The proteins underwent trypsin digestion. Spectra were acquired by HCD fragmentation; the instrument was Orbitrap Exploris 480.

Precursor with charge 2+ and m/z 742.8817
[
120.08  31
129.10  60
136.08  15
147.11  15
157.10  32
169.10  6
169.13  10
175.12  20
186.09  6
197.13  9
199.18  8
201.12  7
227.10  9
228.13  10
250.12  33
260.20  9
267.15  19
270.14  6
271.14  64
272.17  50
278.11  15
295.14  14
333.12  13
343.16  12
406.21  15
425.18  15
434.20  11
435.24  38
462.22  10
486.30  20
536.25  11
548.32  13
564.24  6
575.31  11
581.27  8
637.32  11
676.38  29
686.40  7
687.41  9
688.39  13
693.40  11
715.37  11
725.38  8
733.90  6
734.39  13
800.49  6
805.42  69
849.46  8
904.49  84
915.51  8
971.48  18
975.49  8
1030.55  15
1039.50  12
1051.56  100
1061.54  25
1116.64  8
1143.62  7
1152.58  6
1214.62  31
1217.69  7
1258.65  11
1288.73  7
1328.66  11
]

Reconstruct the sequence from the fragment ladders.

A precursor at m/z 742.8817 with charge 2+ means a neutral mass of 1483.749 Da.

With water plus a proton (19.018) as the starting point, the y ladder from the C-terminus reads:
y1 175.12: +156.10 = R
y2 272.17: +97.05 = P
y3 435.24: +163.07 = Y
y4 548.32: +113.08 = L/I
y5 676.38: +128.06 = Q
y6 805.42: +129.04 = E
y7 904.49: +99.07 = V
y8 1051.56: +147.07 = F
y9 1214.62: +163.06 = Y
y10 1328.66: +114.04 = N
Beyond the last y ion, up to the whole peptide (MH+): 156.10 = a gap (could be R, or G + V, in either order)

With a proton (1.007) as the starting point, the b ladder from the N-terminus reads:
b 157.10: +156.09 = a gap (could be R, or G + V, in either order)
b 271.14: +114.04 = N
b 434.20: +163.06 = Y
b 581.27: +147.07 = F

Putting the steps together: {156.09}NYFVEQLYPR. This is not a full sequence. L stands for leucine or isoleucine, which have the same mass.

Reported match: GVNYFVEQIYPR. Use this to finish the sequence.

GV accounts for the 156.09 gap (calc. 156.090).
The peptide's calculated mass is 1483.746 Da.

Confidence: 0.99
Explained peaks:
1051.56	y(8)+
904.49	y(7)+
805.42	y(6)+
271.14	b(3)+
129.10	a(2)+
272.17	y(2)+
435.24	y(3)+
250.12	int. NY-CO
157.10	b(2)+
1214.62	y(9)+
120.08	imm(F)
676.38	y(5)+
175.12	y(1)+
278.11	int. NY
406.21	a(4)+
425.18	int. NYF
136.08	imm(Y)
548.32	y(4)+
1328.66	y(10)+
434.20	b(4)+
581.27	b(5)+
564.24	b(5)-NH3+
Likely co-fragmented peptide: LNDLDNIILGEEK, charge 2, m/z 743.39; its peaks: y(1)+ 147.11, b(2)+ 228.13, b(3)+ 343.16, y(4)+ 462.22, y(5)+ 575.31, y(6)+ 688.39, y(8)+ 915.51, y(10)+ 1143.62, y(11)+ 1258.65